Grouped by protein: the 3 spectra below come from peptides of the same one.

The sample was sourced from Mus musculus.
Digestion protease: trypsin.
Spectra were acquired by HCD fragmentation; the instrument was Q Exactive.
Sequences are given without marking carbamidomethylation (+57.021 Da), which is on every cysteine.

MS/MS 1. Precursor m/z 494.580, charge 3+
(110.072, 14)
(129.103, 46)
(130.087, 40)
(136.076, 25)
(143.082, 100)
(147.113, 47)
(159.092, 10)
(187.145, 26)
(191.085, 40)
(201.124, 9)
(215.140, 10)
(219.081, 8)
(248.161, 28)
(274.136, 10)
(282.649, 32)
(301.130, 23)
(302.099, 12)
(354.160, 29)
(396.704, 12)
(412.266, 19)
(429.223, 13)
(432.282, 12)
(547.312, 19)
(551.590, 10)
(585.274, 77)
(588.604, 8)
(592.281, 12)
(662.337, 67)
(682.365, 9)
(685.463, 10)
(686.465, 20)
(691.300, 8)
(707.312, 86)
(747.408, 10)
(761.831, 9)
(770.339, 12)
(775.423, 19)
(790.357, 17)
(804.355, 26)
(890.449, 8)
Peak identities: [(147.113, "y1 +K"), (248.161, "y2 +T"), (432.282, "y4 +AI"), (547.312, "y5 +D"), (662.337, "y6 +D"), (775.423, "y7 +I"), (890.449, "y8 +D"), (429.223, "b4"), (592.281, "b5 +Y"), (707.312, "b6 +D"), (354.160, "b6^2"), (129.103, "y1-18"), (130.087, "y1-17"), (187.145, "IT-28 internal"), (215.140, "IT internal"), (302.099, "DDA internal"), (136.076, "imm. Y")]
Best match: SGRQYDIDDAITK (very high)

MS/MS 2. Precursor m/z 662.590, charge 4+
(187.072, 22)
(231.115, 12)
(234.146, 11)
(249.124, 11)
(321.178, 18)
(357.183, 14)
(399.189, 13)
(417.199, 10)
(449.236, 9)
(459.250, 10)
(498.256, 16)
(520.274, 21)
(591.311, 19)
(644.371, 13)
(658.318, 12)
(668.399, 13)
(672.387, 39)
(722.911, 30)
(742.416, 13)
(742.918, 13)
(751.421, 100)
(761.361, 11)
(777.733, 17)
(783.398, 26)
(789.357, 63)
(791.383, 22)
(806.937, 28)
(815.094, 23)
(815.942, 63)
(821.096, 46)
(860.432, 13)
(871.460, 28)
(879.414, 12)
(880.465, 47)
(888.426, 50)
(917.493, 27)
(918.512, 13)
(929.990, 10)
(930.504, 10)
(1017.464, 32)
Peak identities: [(234.146, "y2 +SK"), (321.178, "y3 +S"), (449.236, "y4 +Q"), (520.274, "y5 +A"), (591.311, "y6 +A"), (672.387, "y13^2"), (722.911, "y14^2 +T"), (751.421, "y15^2 +G"), (815.942, "y16^2 +E"), (880.465, "y17^2 +E"), (929.990, "y18^2 +V"), (783.398, "y22^3"), (821.096, "y23^3 +L"), (187.072, "b2 +DA"), (658.318, "b6"), (789.357, "b7 +M"), (888.426, "b8 +V"), (1017.464, "b9 +E"), (742.416, "y15-18^2"), (806.937, "y16-18^2"), (871.460, "y17-18^2"), (761.361, "a7"), (860.432, "a8"), (231.115, "MV internal"), (742.918, "y15-18^2+i")]
Best match: DALDRSMVEEGTGLRLLEAAAQSSK (very high)

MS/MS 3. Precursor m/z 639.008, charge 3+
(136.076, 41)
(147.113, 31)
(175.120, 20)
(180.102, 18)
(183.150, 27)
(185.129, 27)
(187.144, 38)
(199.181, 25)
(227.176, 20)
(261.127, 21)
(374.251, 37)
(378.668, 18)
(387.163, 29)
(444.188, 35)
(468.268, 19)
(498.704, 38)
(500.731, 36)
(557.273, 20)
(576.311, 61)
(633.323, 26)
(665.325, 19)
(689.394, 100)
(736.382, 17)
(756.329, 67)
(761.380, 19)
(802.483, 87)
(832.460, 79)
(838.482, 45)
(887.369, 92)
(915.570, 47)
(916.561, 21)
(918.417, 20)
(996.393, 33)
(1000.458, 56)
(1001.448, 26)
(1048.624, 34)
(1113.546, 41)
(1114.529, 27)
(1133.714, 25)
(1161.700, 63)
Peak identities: [(147.113, "y1 +K"), (374.251, "y3 +AR"), (576.311, "y5 +SD"), (689.394, "y6 +L"), (802.483, "y7 +L"), (915.570, "y8 +L"), (387.163, "b3 +RDD"), (756.329, "b7"), (378.668, "b7^2"), (887.369, "b8 +M"), (444.188, "b8^2"), (1000.458, "b9 +L"), (500.731, "b9^2"), (1113.546, "b10 +L"), (557.273, "b10^2"), (199.181, "LL-28 internal"), (227.176, "LL internal")]
Best match: RDDPSGQMLLLLSDARK (very high)

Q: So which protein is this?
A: Plectin (Plec, Q9QXS1).